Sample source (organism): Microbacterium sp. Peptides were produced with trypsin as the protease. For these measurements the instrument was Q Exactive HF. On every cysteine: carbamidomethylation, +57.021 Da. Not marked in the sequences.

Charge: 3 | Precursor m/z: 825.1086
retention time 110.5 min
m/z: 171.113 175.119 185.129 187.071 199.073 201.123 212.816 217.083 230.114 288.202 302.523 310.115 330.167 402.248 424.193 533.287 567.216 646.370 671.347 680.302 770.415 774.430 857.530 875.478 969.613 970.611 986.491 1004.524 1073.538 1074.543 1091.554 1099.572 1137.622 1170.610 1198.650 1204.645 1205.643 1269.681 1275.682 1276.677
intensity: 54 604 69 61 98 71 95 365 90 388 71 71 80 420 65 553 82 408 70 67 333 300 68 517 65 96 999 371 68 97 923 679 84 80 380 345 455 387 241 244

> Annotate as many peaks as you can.
175.119 y1 +R
288.202 y2 +I
402.248 y3 +N
533.287 y4 +M
646.370 y5 +L
774.430 y6 +Q
875.478 y7 +T
1004.524 y8 +E
1091.554 y9 +S
1204.645 y10 +L
1275.682 y11 +A
671.347 b6
770.415 b7 +V
986.491 b9 +SE
1099.572 b10 +L
1198.650 b11 +V
1269.681 b12 +A
1073.538 y9-H2O
171.113 internal GI
185.129 internal AL
187.071 internal EG
199.073 internal SE-H2O
201.123 internal TV
217.083 internal SE
230.114 internal TQ
330.167 internal SEL
1205.643 y10 13C
1276.677 y11 13C

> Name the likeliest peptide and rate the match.
REGINTVSELVALSETQLMNIR (prob. 0.99)

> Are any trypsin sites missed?
Yes, 1; the enzyme did not cut after R1.